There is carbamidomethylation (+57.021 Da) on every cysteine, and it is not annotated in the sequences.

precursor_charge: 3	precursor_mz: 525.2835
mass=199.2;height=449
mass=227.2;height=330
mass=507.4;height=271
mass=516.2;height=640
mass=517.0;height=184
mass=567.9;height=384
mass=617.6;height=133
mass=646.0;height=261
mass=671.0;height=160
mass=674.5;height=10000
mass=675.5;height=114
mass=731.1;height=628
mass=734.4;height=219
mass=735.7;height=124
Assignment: IIGGVTEACIEAGKR, 0.90
Modifications: only the fixed ones
Chemical formula: C66H116N20O22S
Calculated mass: 1572.8294 Da
Error: -0.4 ppm
Explained intensity: 87%
Bonds covered: 4 of 14
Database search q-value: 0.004
Protein's organism: Staphylococcus aureus
Precursor neutral mass: 1572.829 Da
Residues whose order the peaks leave open: G4-V5, T6-R15
Peak identities: y10++ (567.9), y12++ +GV (646.0), y13++ +G (674.5), y14++ +I (731.1), b2 +II (227.2), a2 (199.2)

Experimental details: Taxon: Staphylococcus aureus subsp. aureus str. Newman. Experimental condition: strain: Newman; material: cells; medium: chemically defined medium without methionine; treatment: methionine addition after methionine deprivation; dose: 10 mM methionine. Protease: trypsin. Fragment tolerance: 0.5 m/z.